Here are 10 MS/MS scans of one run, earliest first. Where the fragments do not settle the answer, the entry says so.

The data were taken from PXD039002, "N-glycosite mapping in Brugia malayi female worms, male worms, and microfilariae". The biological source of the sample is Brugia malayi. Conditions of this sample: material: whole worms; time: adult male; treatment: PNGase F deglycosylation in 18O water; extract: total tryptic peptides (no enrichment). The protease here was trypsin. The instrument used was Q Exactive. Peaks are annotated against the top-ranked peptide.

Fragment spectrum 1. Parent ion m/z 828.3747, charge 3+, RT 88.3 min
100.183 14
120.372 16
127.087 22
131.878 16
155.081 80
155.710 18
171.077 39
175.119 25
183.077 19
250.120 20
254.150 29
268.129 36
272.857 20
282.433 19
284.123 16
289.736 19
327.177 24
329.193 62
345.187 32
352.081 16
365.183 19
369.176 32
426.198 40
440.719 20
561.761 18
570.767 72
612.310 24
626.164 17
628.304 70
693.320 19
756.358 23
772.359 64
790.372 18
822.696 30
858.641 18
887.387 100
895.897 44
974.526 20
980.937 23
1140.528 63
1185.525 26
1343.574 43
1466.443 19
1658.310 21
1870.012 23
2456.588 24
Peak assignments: 175.119 y(1) +R, 329.193 y(3) +PG, 628.304 y(6) +P(+15.99)GE, 772.359 y(8) +GS, 887.387 y(9) +D, 1140.528 y(12) +PGV, 570.767 y(12)(2+), 895.897 y(19)(2+), 980.937 y(21)(2+) +P(+15.99)G, 369.176 b(4), 426.198 b(5) +G, 693.320 b(8) +PP(+15.99)G, 790.372 b(9) +P, 1343.574 b(15), 561.761 y(12)-18(2+), 822.696 precursor-17(3+), 127.087 internal GP-28, 155.081 internal GP, 171.077 internal P(+15.99)G, 254.150 internal PGV, 268.129 internal GPP(+15.99), 284.123 internal GEP, 365.183 internal PP(+15.99)GP
Peptide: TGPP(+15.99)GPP(+15.99)GPP(+15.99)GPDGNPGVDGSP(+15.99)GEPGR
Conf.: very weak
Alternatives: none close
Neutral mass: 2482.102 Da

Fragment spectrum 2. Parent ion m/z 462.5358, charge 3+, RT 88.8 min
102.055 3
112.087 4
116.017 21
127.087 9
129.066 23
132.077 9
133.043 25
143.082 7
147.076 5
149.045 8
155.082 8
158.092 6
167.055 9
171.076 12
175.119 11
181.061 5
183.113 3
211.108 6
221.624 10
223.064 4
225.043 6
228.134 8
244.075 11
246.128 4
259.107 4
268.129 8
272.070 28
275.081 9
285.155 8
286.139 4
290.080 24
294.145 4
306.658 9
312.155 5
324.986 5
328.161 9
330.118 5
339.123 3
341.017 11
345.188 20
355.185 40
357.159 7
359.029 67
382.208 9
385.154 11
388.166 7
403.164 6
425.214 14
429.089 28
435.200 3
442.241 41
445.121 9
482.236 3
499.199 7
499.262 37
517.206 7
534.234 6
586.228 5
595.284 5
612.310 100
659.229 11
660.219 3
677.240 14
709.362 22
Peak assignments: 175.119 y(1) +R, 345.188 y(3) +P(+15.99)G, 442.241 y(4) +P, 221.624 y(4)(2+), 499.262 y(5) +G, 612.310 y(6) +P(+15.99), 306.658 y(6)(2+), 709.362 y(7) +P, 355.185 y(7)(2+), 435.200 y(8)(2+) +C(+57.02), 290.080 b(2) +EC(+57.02), 403.164 b(3) +I, 517.206 b(4) +N, 677.240 b(5) +C(+57.02), 158.092 y(1)-17, 328.161 y(3)-17, 425.214 y(4)-17, 482.236 y(5)-17, 595.284 y(6)-17, 272.070 b(2)-18, 385.154 b(3)-18, 499.199 b(4)-18, 659.229 b(5)-18, 102.055 a(1), 127.087 internal GP-28, 143.082 internal P(+15.99)G-28, 155.082 internal GP, 171.076 internal P(+15.99)G, 183.113 internal PP(+15.99)-28, 211.108 internal PP(+15.99), 228.134 internal IN, 268.129 internal PP(+15.99)G, 275.081 internal NC(+57.02), 388.166 internal C(+57.02)IN, 112.087 imm. R-17, 133.043 imm. C(cam)
Peptide: EC(+57.02)INC(+57.02)PP(+15.99)GPP(+15.99)GR
Conf.: moderate
Alternatives: none close
Neutral mass: 1384.586 Da

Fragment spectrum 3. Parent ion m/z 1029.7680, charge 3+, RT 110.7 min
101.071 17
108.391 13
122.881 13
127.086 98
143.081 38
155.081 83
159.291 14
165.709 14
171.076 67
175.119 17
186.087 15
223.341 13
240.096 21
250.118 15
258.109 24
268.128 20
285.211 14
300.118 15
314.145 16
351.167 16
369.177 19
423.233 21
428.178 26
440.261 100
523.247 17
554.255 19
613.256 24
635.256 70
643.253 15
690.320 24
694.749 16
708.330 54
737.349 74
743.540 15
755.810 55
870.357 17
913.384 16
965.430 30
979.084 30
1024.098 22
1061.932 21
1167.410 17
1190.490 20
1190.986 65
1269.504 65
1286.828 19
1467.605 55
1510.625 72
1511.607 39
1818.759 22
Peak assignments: 175.119 y(1) +R, 440.261 y(4) +PPA, 737.349 y(6) +HC(+57.02), 369.177 y(6)(2+), 1269.504 y(11), 635.256 y(11)(2+), 1510.625 y(14) +P(+15.99)GA, 755.810 y(14)(2+), 1061.932 y(20)(2+), 1190.490 y(23)(2+) +P(+15.99)GS, 155.081 b(2) +GP, 268.128 b(3) +P(+15.99), 523.247 b(6) +GPT, 708.330 b(8) +GQ, 965.430 b(11) +P(+15.99)GS, 423.233 y(4)-17, 250.118 b(3)-18, 690.320 b(8)-18, 127.086 a(2), 1024.098 precursor-17(3+), 143.081 internal P(+15.99)G-28, 171.076 internal P(+15.99)G, 186.087 internal GQ, 240.096 internal EQ-18, 258.109 internal EQ, 300.118 internal P(+15.99)GE, 314.145 internal QGQ, 428.178 internal P(+15.99)GEQ, 554.255 internal P(+15.99)GPTGQ, 613.256 internal P(+15.99)GEQGQ, 101.071 imm. Q
Peptide: GPP(+15.99)GPTGQP(+15.99)GSP(+15.99)GEQGQP(+15.99)GAP(+15.99)GSC(+57.02)DHC(+57.02)PPAR
Conf.: very weak
Alternatives: none close
Neutral mass: 3086.282 Da

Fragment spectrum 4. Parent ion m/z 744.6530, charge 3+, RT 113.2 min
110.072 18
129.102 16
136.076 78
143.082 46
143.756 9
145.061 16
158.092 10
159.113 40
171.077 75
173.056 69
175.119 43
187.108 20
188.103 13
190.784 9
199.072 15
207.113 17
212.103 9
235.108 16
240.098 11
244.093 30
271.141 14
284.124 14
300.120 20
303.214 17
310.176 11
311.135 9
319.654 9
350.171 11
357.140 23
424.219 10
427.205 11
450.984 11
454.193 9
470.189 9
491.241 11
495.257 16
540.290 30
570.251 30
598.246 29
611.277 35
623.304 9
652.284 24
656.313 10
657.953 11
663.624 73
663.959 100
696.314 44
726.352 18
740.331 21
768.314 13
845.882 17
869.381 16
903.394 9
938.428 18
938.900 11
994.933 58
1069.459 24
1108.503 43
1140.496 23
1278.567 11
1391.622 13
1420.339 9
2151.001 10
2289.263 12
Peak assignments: 175.119 y(1) +R, 427.205 y(3) +HD, 540.290 y(4) +L, 726.352 y(6) +AD, 938.428 y(8) +PD, 1108.503 y(10) +P(+15.99)G, 611.277 y(11)(2+) +P(+15.99), 1278.567 y(12) +G, 1391.622 y(13) +P(+15.99), 696.314 y(13)(2+), 994.933 y(20)(2+), 663.624 y(20)(3+), 173.056 b(2) +DG, 244.093 b(3) +A, 357.140 b(4) +P(+15.99), 158.092 y(1)-17, 145.061 a(2), 284.124 internal P(+15.99)GP(+15.99), 300.120 internal P(+15.99)GE, 454.193 internal P(+15.99)GP(+15.99)P(+15.99)G, 470.189 internal P(+15.99)GEGP(+15.99), 110.072 imm. H, 663.959 y(20)(3+) isotope
Peptide: DGAP(+15.99)GEGP(+15.99)GAP(+15.99)GP(+15.99)P(+15.99)GPDADLHDR
Conf.: moderate
Alternatives: none close
Neutral mass: 2230.937 Da

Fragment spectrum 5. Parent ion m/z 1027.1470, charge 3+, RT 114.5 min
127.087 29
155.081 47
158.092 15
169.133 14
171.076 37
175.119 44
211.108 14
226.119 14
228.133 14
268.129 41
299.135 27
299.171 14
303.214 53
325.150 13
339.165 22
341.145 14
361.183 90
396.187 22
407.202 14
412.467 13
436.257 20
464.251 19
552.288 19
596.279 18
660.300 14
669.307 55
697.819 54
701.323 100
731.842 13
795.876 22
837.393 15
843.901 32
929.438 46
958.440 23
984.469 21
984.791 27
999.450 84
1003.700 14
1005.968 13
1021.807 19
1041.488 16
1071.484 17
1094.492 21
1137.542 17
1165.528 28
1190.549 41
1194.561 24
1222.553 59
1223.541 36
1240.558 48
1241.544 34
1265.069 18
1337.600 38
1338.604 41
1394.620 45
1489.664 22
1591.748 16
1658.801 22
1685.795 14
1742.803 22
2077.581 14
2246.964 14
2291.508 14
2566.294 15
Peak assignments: 175.119 y(1) +R, 361.183 y(3) +GE, 701.323 y(7), 999.450 y(10) +P(+15.99)GQ, 1240.558 y(13) +P(+15.99)GA, 1337.600 y(14) +P, 669.307 y(14)(2+), 1394.620 y(15) +G, 697.819 y(15)(2+), 795.876 y(17)(2+) +PV, 929.438 y(20)(2+) +PP(+15.99)G, 226.119 b(3) +AGP, 339.165 b(4) +P(+15.99), 396.187 b(5) +G, 552.288 b(6) +R, 1094.492 b(12), 1165.528 b(13) +A, 1222.553 b(14) +G, 660.300 b(15)(2+) +P, 1489.664 b(17) +P(+15.99)G, 1685.795 b(19) +PV, 1742.803 b(20) +G, 158.092 y(1)-17, 1223.541 y(13)-17, 984.469 y(22)-18(2+), 1041.488 y(23)-18(2+), 1137.542 a(13), 1194.561 a(14), 127.087 internal GP-28, 155.081 internal GP, 171.076 internal P(+15.99)G, 211.108 internal PP(+15.99), 268.129 internal GPP(+15.99), 299.135 internal P(+15.99)GQ, 325.150 internal GPP(+15.99)G, 341.145 internal PGAD, 464.251 internal PP(+15.99)GPV, 1338.604 y(14) isotope
Peptide: AGPP(+15.99)GRP(+15.99)GNSGNAGPP(+15.99)GPVGPP(+15.99)GAP(+15.99)GQPGADGER
Conf.: very weak
Alternatives: none close
Neutral mass: 3078.419 Da

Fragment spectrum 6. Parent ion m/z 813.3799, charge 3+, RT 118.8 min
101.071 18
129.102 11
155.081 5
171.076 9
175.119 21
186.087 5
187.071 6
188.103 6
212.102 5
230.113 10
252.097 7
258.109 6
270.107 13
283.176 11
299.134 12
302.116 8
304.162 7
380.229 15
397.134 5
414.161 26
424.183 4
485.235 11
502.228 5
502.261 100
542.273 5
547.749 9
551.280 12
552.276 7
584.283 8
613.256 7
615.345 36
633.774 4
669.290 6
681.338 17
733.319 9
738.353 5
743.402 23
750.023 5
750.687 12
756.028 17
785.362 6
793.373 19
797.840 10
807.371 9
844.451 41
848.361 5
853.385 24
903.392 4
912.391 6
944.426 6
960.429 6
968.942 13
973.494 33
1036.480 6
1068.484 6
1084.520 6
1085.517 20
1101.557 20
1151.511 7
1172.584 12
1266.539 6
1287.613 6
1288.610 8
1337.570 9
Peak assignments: 175.119 y(1) +R, 304.162 y(2) +E, 502.261 y(4) +PT, 615.345 y(5) +L, 743.402 y(6) +Q, 844.451 y(7) +T, 973.494 y(8) +E, 1101.557 y(9) +Q, 551.280 y(9)(2+), 1172.584 y(10) +A, 1287.613 y(11) +D, 793.373 y(14)(2+) +P(+15.99)GQ, 1036.480 y(19)(2+), 756.028 y(21)(3+) +PP, 270.107 b(3) +DGP, 424.183 b(5) +PG, 552.276 b(6) +K, 853.385 b(9) +P(+15.99)GM, 1151.511 b(12) +P(+15.99)GQ, 1266.539 b(13) +D, 633.774 b(13)(2+), 1337.570 b(14) +A, 669.290 b(14)(2+), 733.319 b(15)(2+) +Q, 797.840 b(16)(2+) +E, 848.361 b(17)(2+) +T, 912.391 b(18)(2+) +Q, 968.942 b(19)(2+) +L, 485.235 y(4)-17, 1084.520 y(9)-17, 542.273 y(9)-18(2+), 252.097 b(3)-18, 903.392 b(18)-18(2+), 960.429 b(19)-17(2+), 807.371 precursor-18(3+), 155.081 internal GP, 171.076 internal P(+15.99)G, 186.087 internal GQ, 187.071 internal DA, 212.102 internal TQ-18, 230.113 internal TQ, 258.109 internal QE, 283.176 internal PGK, 299.134 internal P(+15.99)GQ, 302.116 internal P(+15.99)GM, 380.229 internal PPGK, 414.161 internal P(+15.99)GQD, 584.283 internal PGKP(+15.99)GM, 613.256 internal P(+15.99)GQDAQ, 101.071 imm. Q, 1288.610 y(11) isotope
Peptide: DGPPGKP(+15.99)GMP(+15.99)GQDAQETQLPTER
Conf.: moderate
Alternatives: DGPPGKPGM(+15.99)P(+15.99)GQDAQETQLPTER - very weak
The site of the modification is ambiguous.
Neutral mass: 2437.118 Da

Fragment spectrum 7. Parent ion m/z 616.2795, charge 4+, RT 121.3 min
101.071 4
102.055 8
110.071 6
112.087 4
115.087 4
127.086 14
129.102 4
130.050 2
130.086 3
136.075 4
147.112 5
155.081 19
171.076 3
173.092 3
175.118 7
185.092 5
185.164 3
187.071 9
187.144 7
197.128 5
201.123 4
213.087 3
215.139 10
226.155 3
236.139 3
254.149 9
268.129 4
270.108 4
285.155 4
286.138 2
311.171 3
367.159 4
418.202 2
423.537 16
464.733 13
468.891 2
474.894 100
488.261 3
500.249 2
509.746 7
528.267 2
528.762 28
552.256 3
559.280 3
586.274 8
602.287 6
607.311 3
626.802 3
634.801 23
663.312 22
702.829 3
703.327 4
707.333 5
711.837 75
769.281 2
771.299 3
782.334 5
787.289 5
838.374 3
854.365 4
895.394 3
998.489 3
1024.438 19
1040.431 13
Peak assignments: 175.118 y(1) +R, 602.287 y(6), 464.733 y(9)(2+) +P(+15.99)GR, 500.249 y(10)(2+) +A, 528.762 y(11)(2+) +G, 586.274 y(12)(2+) +D, 634.801 y(13)(2+) +P, 423.537 y(13)(3+), 663.312 y(14)(2+) +G, 711.837 y(15)(2+) +P, 474.894 y(15)(3+), 155.081 b(2) +GP, 254.149 b(3) +V, 311.171 b(4) +G, 707.333 b(8), 854.365 b(9) +M(+15.99), 1040.431 b(11) +GE, 702.829 y(15)-18(2+), 703.327 y(15)-17(2+), 236.139 b(3)-18, 127.086 a(2), 226.155 a(3), 171.076 internal P(+15.99)G, 185.092 internal AP(+15.99), 187.071 internal GE, 197.128 internal PV, 213.087 internal PD, 268.129 internal GPP(+15.99), 270.108 internal GPD, 367.159 internal PGPD, 102.055 imm. E, 112.087 imm. R-17
Peptide: GPVGPP(+15.99)GEM(+15.99)GEPGPDGAP(+15.99)GRP(+15.99)GSP(+15.99)GR
Conf.: weak
Alternatives: GPVGPP(+15.99)GEMGEP(+15.99)GPDGAP(+15.99)GRP(+15.99)GSP(+15.99)GR - very weak
The site of the modification is ambiguous.
Neutral mass: 2461.089 Da

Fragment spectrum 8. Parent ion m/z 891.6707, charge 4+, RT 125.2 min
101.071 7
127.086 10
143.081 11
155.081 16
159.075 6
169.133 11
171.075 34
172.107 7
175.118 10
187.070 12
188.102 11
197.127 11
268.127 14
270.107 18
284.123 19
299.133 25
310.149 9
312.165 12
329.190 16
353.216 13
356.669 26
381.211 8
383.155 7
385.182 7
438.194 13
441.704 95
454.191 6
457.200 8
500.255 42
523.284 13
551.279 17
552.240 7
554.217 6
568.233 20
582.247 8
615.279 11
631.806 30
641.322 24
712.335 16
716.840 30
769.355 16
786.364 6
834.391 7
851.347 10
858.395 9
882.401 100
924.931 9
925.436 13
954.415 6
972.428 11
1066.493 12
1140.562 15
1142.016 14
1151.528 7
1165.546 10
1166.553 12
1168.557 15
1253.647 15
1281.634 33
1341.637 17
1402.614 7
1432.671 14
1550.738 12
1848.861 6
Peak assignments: 175.118 y(1) +R, 329.190 y(3) +PG, 500.255 y(5) +GN, 615.279 y(6) +D, 712.335 y(7) +P, 356.669 y(7)(2+), 769.355 y(8) +G, 385.182 y(8)(2+), 882.401 y(9) +P(+15.99), 441.704 y(9)(2+), 1165.546 y(12) +P(+15.99)GL, 631.806 y(13)(2+) +P, 1432.671 y(15) +P(+15.99)G, 716.840 y(15)(2+), 858.395 y(18)(2+) +PGE, 1142.016 y(24)(2+), 187.070 b(2) +GE, 972.428 b(10), 1168.557 b(12) +PV, 1281.634 b(13) +L, 641.322 b(13)(2+), 1550.738 b(16) +PGD, 1848.861 b(19) +P(+15.99)GQ, 924.931 b(19)(2+), 1066.493 b(22)(2+) +PGE, 1151.528 b(24)(2+) +P(+15.99)G, 1341.637 b(28)(2+), 312.165 y(3)-17, 954.415 b(10)-18, 159.075 a(2), 1140.562 a(12), 1253.647 a(13), 127.086 internal PG-28, 143.081 internal P(+15.99)G-28, 155.081 internal PG, 169.133 internal PV-28, 171.075 internal P(+15.99)G, 197.127 internal PV, 268.127 internal P(+15.99)GP, 270.107 internal PGD, 284.123 internal PGE, 299.133 internal P(+15.99)GQ, 381.211 internal PP(+15.99)GL, 383.155 internal PGDP(+15.99), 438.194 internal P(+15.99)GPP(+15.99)G, 454.191 internal PGEP(+15.99)G, 551.279 internal P(+15.99)GPP(+15.99)GL, 554.217 internal P(+15.99)GPDGN, 568.233 internal PGDP(+15.99)GQ, 582.247 internal P(+15.99)GQPGE, 101.071 imm. Q, 925.436 b(19)(2+) isotope, 1166.553 y(12) isotope
Peptide: GEP(+15.99)GRP(+15.99)ASSTPVLPGDP(+15.99)GQPGEP(+15.99)GPP(+15.99)GLP(+15.99)GPDGNPGR
Conf.: weak
Alternatives: none close
Neutral mass: 3562.654 Da

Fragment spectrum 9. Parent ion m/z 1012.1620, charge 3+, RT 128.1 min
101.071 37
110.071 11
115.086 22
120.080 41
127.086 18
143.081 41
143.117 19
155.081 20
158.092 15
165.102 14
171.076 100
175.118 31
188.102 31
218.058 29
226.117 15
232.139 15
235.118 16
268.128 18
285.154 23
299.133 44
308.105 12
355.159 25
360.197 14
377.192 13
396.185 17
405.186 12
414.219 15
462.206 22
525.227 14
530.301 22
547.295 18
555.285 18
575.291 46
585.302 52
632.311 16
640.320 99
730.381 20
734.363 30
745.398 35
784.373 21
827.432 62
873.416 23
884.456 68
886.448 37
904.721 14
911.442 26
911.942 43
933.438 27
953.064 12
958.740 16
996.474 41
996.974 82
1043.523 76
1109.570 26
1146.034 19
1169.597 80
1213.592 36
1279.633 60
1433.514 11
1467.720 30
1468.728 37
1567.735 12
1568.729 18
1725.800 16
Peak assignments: 175.118 y(1) +R, 232.139 y(2) +G, 360.197 y(3) +Q, 530.301 y(5) +GL, 886.448 y(9), 1169.597 y(12) +P(+15.99)GL, 585.302 y(12)(2+), 1467.720 y(15) +P(+15.99)GQ, 734.363 y(15)(2+), 911.442 y(19)(2+), 996.474 y(21)(2+) +P(+15.99)G, 575.291 b(6), 632.311 b(7) +G, 745.398 b(8) +L, 1043.523 b(11) +P(+15.99)GQ, 1213.592 b(13) +P(+15.99)G, 1567.735 b(17), 784.373 b(17)(2+), 933.438 b(20)(2+) +P(+15.99)GQ, 158.092 y(1)-17, 143.117 a(2), 547.295 a(6), 268.128 internal P(+15.99)GP, 285.154 internal GLGG, 299.133 internal P(+15.99)GQ, 355.159 internal PP(+15.99)GS, 396.185 internal QP(+15.99)GP, 405.186 internal P(+15.99)GPH, 462.206 internal P(+15.99)GPHG, 525.227 internal P(+15.99)GPP(+15.99)GS, 101.071 imm. Q, 110.071 imm. H, 911.942 y(19)(2+) isotope, 996.974 y(21)(2+) isotope, 1468.728 y(15) isotope, 1568.729 b(17) isotope
Peptide: GLP(+15.99)GPHGLP(+15.99)GQP(+15.99)GPP(+15.99)GSP(+15.99)GQP(+15.99)GLGGNQGLQGR
Conf.: very weak
Alternatives: none close
Neutral mass: 3033.464 Da

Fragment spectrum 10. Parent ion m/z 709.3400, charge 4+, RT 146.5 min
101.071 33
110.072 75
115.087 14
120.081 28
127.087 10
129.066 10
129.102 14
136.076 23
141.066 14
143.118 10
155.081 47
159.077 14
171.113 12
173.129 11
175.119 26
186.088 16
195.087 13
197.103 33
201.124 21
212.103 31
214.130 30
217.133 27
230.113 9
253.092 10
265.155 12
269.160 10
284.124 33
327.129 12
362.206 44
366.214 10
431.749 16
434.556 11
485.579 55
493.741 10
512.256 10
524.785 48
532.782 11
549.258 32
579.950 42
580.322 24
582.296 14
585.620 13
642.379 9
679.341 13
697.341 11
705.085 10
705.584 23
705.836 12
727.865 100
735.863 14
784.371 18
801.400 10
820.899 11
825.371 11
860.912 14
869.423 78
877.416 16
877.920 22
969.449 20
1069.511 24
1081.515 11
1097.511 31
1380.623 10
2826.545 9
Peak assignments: 175.119 y(1) +R, 580.322 y(6), 265.155 y(8)(3+) +GR, 524.785 y(11)(2+) +GTP, 582.296 y(12)(2+) +D, 679.341 y(14)(2+) +GH, 727.865 y(15)(2+) +P, 485.579 y(15)(3+), 820.899 y(17)(2+) +GE, 869.423 y(18)(2+) +P, 579.950 y(18)(3+), 1069.511 y(22)(2+), 214.130 b(2) +GR, 512.256 b(5) +P(+15.99)GQ, 697.341 b(7) +QG, 784.371 b(8) +S, 969.449 b(10) +QG, 1097.511 b(11) +Q, 549.258 b(11)(2+), 1380.623 b(14) +PGE, 860.912 y(18)-17(2+), 197.103 b(2)-17, 705.085 precursor-17(4+), 127.087 internal PG-28, 141.066 internal GT-18, 155.081 internal PG, 159.077 internal GT, 186.088 internal GQ, 195.087 internal GH, 253.092 internal HD, 284.124 internal PGE, 101.071 imm. Q, 110.072 imm. H
Peptide: GRP(+15.99)GQQGSQGQPGEPGHDGTPGRPGPPGR
Conf.: moderate
Alternatives: none close
Neutral mass: 2833.331 Da